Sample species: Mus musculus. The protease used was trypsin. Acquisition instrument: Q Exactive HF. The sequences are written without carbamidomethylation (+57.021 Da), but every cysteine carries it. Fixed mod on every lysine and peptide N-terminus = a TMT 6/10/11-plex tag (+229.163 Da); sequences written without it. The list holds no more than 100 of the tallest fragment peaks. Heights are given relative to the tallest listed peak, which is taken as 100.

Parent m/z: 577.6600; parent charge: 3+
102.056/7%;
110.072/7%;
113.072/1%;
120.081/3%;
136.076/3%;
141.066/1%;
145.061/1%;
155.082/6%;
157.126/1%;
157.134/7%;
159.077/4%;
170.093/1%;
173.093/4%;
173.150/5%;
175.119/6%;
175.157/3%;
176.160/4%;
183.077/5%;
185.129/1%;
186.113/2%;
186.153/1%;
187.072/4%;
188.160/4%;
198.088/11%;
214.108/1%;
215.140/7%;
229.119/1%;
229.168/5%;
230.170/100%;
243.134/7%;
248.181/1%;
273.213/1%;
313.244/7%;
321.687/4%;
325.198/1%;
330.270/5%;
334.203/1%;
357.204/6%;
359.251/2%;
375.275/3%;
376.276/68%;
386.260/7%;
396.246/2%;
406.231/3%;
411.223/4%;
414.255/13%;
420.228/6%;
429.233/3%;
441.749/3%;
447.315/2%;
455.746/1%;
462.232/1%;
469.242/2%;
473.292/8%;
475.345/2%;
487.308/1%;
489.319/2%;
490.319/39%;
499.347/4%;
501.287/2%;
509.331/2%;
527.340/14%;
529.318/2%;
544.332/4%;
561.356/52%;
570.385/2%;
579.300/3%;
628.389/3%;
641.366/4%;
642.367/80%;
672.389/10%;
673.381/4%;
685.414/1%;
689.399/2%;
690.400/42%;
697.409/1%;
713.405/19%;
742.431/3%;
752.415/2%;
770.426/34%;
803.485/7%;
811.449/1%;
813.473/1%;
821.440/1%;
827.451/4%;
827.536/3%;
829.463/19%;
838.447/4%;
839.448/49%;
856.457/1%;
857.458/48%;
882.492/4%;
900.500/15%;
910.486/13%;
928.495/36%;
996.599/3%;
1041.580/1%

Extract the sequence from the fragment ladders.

Precursor m/z 577.6600, charge 3+, neutral mass 1729.958 Da.

y ladder, read from the C-terminal end, beginning with water plus a proton (19.018):
y1 376.276: +357.258 = K(+229.16)
y2 490.319: +114.043 = N
y3 561.356: +71.037 = A
y4 690.400: +129.044 = E
y5 803.485: +113.085 = L/I
The gap from the last y ion to the whole peptide (MH+) is 927.48, which corresponds to a gap, not read here

Stepping through the b ions from the N-terminus, beginning from a proton (1.007):
b2 414.255: +413.248 = perhaps P + S, after taking off the terminal +229.16 (order unknown)
b3 527.340: +113.085 = L/I
b4 642.367: +115.027 = D
b5 713.405: +71.038 = A
b6 770.426: +57.021 = G
b7 857.458: +87.032 = S
b8 928.495: +71.037 = A
b9 1041.580: +113.085 = L/I

So far the sequence reads [413.248 Da]LDAGSALEANK, with masses in place of the unread parts. Any L could be I.

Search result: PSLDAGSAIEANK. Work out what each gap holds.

(tmt)-PS weighs 413.248, for the gap of 413.248.
The whole peptide comes to 1729.962 Da, against 1729.958 measured.

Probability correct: 99%
Fragment matches:
102.056 → imm E
141.066 → SA-H2O internal
145.061 → GS internal
157.134 → AI-CO internal
159.077 → SA internal
185.129 → AI internal
187.072 → DA internal
215.140 → IE-CO internal
229.119 → LD internal
230.170 → tag ion
243.134 → IE internal
359.251 → y1-NH3
376.276 → y1
386.260 → a2
396.246 → b2-H2O
414.255 → b2
473.292 → y2-NH3
490.319 → y2
499.347 → a3
509.331 → b3-H2O
527.340 → b3
544.332 → y3-NH3
561.356 → y3
642.367 → b4
672.389 → y4-H2O
685.414 → a5
690.400 → y4
713.405 → b5
742.431 → a6
752.415 → b6-H2O
770.426 → b6
803.485 → y5
829.463 → a7
839.448 → b7-H2O
857.458 → b7
900.500 → a8
910.486 → b8-H2O
928.495 → b8
1041.580 → b9